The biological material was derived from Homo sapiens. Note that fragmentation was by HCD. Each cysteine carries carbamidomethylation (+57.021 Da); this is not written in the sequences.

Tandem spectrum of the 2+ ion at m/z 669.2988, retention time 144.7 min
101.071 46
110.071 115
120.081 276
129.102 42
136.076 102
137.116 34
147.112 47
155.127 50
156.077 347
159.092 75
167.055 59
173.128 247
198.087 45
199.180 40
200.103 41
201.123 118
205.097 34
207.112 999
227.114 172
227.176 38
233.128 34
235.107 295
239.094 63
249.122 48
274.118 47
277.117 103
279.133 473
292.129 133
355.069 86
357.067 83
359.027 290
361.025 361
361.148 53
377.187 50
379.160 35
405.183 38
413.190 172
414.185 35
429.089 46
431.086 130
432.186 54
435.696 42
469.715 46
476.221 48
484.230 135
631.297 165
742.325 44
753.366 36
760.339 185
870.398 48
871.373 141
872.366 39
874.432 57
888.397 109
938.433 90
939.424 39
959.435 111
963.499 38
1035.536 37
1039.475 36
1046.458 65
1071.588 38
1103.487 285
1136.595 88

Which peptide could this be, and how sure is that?
SFGSAQEFAWAH 99%

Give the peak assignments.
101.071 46 imm(Q)
110.071 115 imm(H)
120.081 276 imm(F)
129.102 42 n/a
136.076 102 n/a
137.116 34 n/a
147.112 47 n/a
155.127 50 n/a
156.077 347 y1
159.092 75 imm(W)
167.055 59 n/a
173.128 247 n/a
198.087 45 n/a
199.180 40 n/a
200.103 41 internal AQ
201.123 118 n/a
205.097 34 internal FG
207.112 999 a2
227.114 172 y2
227.176 38 n/a
233.128 34 n/a
235.107 295 b2
239.094 63 n/a
249.122 48 internal EF-CO
274.118 47 b3-H2O
277.117 103 internal EF
279.133 473 n/a
292.129 133 b3
355.069 86 n/a
357.067 83 n/a
359.027 290 n/a
361.025 361 n/a
361.148 53 b4-H2O
377.187 50 n/a
379.160 35 b4
405.183 38 n/a
413.190 172 y3
414.185 35 n/a
429.089 46 n/a
431.086 130 n/a
432.186 54 b5-H2O
435.696 42 y7-H2O++
469.715 46 n/a
476.221 48 n/a
484.230 135 y4
631.297 165 y5
742.325 44 y6-H2O
753.366 36 n/a
760.339 185 y6
870.398 48 n/a
871.373 141 y7-NH3
872.366 39 n/a
874.432 57 n/a
888.397 109 y7
938.433 90 n/a
939.424 39 n/a
959.435 111 y8
963.499 38 n/a
1035.536 37 n/a
1039.475 36 n/a
1046.458 65 y9
1071.588 38 n/a
1103.487 285 y10
1136.595 88 n/a

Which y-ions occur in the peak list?
y1, y2, y3, y4, y5, y6, y7, y8, y9 and y10.